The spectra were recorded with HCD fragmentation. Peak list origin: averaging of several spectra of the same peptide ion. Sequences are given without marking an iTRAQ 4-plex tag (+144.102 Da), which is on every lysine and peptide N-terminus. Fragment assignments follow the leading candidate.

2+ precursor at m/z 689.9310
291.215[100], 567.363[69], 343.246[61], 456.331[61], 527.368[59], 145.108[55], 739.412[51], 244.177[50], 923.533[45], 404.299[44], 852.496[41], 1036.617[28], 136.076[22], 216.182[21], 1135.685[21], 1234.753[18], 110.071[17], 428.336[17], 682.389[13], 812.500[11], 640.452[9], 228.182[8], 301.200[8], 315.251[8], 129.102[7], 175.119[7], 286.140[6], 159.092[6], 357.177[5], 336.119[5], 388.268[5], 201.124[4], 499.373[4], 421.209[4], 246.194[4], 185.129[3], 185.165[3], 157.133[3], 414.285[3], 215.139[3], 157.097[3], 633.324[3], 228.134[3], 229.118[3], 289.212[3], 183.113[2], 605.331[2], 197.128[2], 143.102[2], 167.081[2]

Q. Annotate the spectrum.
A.
y1 +K	291.215
y2 +L	404.299
y3 +Y	567.363
y4 +D	682.389
y5 +G	739.412
y6 +L	852.496
y7 +A	923.533
y8 +L	1036.617
y9 +V	1135.685
b1 +V	244.177
b2 +V	343.246
b3 +L	456.331
b4 +A	527.368
b5 +L	640.452
b7 +GD	812.500
a1	216.182
a2	315.251
a3	428.336
a4	499.373
int LA-CO	157.133
int LA	185.129
int LGD	286.140
int GDY	336.119
int ALGD	357.177
imm(Y)	136.076
whole tag	145.108

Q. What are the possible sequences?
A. VVLALGDYLK - confident